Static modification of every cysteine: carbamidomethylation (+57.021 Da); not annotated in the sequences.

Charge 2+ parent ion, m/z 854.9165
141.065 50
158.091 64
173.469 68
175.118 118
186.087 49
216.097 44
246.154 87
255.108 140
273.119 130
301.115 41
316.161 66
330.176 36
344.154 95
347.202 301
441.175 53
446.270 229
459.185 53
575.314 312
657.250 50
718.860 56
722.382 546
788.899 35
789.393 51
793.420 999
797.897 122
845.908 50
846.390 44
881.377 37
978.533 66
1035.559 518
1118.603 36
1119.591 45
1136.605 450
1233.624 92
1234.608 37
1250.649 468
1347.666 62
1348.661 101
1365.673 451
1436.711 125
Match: GTNADNTK[+114.0429]AFEVTAR
Chance of being right: 99%
Mods: a diglycine remnant of ubiquitin on K8 | Precursor error: +0.5 ppm | Intensity explained: 92% | Backbone bonds with an ion: 12 of 14 | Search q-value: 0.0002 | Precursor neutral mass: 1707.818 Da
Peak annotations:
141.065 50 b2-H2O
158.091 64 y1-NH3
173.469 68 unknown
175.118 118 y1
186.087 49 internal-NA
216.097 44 internal-TN
246.154 87 y2
255.108 140 b3-H2O
273.119 130 b3
301.115 41 internal-NAD
316.161 66 a4
330.176 36 y3-NH3
344.154 95 b4
347.202 301 y3
441.175 53 b5-H2O
446.270 229 y4
459.185 53 b5
575.314 312 y5
657.250 50 b7-NH3
718.860 56 y12++
722.382 546 y6
788.899 35 unknown
789.393 51 unknown
793.420 999 y7
797.897 122 unknown
845.908 50 prec-H2O++
846.390 44 unknown
881.377 37 unknown
978.533 66 unknown
1035.559 518 y8
1118.603 36 y9-H2O
1119.591 45 unknown
1136.605 450 y9
1233.624 92 y10-NH3
1234.608 37 unknown
1250.649 468 y10
1347.666 62 y11-H2O
1348.661 101 y11-H2O 13C
1365.673 451 y11
1436.711 125 y12

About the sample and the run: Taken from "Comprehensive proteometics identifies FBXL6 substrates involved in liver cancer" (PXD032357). Biological source: Mus musculus. Sample conditions: material: liver tissue; health: hepatocellular carcinoma. The proteins had been digested by trypsin. Fragment spectra were generated by HCD and measured on Orbitrap Fusion.